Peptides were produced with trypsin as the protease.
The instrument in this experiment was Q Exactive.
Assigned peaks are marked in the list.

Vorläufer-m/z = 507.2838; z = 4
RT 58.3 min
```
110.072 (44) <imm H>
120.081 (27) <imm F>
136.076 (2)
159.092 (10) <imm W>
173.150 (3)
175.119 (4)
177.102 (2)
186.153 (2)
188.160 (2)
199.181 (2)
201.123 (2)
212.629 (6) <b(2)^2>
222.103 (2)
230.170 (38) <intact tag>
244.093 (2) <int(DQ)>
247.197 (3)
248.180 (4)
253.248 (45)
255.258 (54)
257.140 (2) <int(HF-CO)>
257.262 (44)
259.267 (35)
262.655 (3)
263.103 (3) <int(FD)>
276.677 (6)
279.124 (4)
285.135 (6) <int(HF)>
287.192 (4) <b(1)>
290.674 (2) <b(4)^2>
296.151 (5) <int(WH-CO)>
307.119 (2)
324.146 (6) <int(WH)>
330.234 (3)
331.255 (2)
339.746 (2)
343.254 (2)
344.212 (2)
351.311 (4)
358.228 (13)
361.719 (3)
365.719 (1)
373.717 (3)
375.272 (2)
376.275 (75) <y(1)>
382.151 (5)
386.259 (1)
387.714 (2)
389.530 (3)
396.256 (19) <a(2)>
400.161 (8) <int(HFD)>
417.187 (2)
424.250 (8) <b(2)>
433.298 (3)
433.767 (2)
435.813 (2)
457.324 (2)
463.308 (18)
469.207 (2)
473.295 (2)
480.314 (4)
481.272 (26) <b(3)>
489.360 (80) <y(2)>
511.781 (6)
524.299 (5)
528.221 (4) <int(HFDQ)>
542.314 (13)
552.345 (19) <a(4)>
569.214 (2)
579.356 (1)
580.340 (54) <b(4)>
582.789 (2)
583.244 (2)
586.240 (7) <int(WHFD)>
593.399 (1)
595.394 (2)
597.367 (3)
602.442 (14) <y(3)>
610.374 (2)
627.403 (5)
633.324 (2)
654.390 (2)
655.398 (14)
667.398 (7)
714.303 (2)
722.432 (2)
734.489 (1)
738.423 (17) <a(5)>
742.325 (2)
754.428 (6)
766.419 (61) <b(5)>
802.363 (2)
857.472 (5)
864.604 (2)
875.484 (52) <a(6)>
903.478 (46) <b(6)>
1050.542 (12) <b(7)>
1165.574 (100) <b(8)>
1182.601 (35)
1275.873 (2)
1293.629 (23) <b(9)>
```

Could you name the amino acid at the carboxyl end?
Lysine, i.e. K.

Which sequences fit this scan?
(+229.16)-GHGVWHFDQMLLK(+229.16) (secure)

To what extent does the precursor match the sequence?
The calculated m/z equals 507.2829; accordingly, the error equals +1.8 ppm.

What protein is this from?
Ferritin (KIW84_021040, A0A9D4YB96, Pisum sativum), residues 271 to 283.